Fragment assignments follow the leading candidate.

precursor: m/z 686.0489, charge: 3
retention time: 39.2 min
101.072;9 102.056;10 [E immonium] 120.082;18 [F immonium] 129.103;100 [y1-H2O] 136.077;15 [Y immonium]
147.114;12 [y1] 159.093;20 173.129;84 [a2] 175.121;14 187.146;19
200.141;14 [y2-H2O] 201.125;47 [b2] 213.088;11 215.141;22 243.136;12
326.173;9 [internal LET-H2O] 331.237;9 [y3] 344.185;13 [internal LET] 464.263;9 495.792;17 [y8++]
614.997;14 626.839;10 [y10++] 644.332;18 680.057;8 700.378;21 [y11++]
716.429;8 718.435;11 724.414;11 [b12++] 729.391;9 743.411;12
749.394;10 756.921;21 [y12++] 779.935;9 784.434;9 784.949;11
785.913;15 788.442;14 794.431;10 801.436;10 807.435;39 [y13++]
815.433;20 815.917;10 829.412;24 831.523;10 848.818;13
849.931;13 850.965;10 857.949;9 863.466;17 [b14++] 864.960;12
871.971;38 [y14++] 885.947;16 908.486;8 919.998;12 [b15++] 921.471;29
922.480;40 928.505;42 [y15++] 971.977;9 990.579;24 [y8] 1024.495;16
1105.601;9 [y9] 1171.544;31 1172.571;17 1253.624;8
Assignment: SLLETLFFDPKRYDLAK
Confidence in the match: 99%
Modifications: none | Formula: C97H150N22O27 | Calculated monoisotopic mass: 2055.1041 Da | Error: +10.1 ppm | Backbone bonds with an ion: 12 of 16 | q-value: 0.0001 | Protein match: DNA-directed RNA polymerase subunit beta (rpoB, A0A8S0VVU2) | Species: Acididesulfobacillus acetoxydans

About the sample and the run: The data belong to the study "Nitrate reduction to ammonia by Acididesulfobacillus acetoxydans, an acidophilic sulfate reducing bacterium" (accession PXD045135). This one is from Acididesulfobacillus acetoxydans. Cells sonicated, proteins reduced, alkylated, captured by protein aggregation capture, trypsin digested, C8 cleanup; nanoLC EASY-nLC1000 C18 50 min gradient, Orbitrap Exploris 480 DDA, MaxQuant LFQ. Recorded for this sample: strain: DSM 29876; material: cells; medium: anoxic basal medium with glycerol and yeast extract; time: mid-exponential phase; treatment: sulfate as electron acceptor (20 mM sulfate). Proteins were digested with trypsin. Instrument: Orbitrap Exploris 480, HCD.